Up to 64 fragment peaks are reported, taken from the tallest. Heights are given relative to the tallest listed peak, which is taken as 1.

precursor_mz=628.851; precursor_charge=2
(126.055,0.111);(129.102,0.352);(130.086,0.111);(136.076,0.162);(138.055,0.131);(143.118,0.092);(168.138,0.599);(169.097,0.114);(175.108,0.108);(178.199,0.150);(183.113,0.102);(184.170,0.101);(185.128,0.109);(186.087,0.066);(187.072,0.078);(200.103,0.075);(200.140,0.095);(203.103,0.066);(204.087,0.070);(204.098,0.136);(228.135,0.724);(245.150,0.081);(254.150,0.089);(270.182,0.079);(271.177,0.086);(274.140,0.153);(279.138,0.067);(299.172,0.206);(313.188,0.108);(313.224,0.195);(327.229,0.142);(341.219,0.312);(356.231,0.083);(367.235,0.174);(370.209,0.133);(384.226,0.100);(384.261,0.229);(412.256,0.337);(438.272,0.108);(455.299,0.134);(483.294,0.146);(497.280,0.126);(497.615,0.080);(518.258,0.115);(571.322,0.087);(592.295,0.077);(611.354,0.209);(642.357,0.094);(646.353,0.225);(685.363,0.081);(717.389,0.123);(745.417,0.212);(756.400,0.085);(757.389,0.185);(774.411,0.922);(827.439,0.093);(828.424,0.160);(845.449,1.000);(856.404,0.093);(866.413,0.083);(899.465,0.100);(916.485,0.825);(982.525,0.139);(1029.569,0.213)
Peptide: AGVIAAGAKVGSANA
Reliability: 75%
Other contenders: AGVLAAGAKVGSANA [20%]
Measured neutral mass: 1255.687 Da
Interpreted peaks under the best match: 204.098 (y2), 518.258 (y6), 646.353 (y7), 717.389 (y8), 774.411 (y9), 845.449 (y10), 916.485 (y11), 1029.569 (y12), 228.135 (b3), 341.219 (b4), 412.256 (b5), 483.294 (b6), 611.354 (b8), 186.087 (y2-H2O), 187.072 (y2-NH3), 756.400 (y9-H2O), 757.389 (y9-NH3), 827.439 (y10-H2O), 828.424 (y10-NH3), 899.465 (y11-NH3), 200.140 (a3), 313.224 (a4), 384.261 (a5), 455.299 (a6), 185.128 (IA internal), 200.103 (AAG internal), 270.182 (GVI internal), 313.188 (IAAG internal), 356.231 (GAKV internal)

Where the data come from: This sample is of Physcomitrium patens origin. Endogenous peptide extraction as described previously; LC-MS/MS on a Q Exactive HF. Experimental condition: material: gametophore; extract: endogenous peptides. No protease step here; the peptides were measured undigested. These are HCD spectra acquired on Q Exactive HF.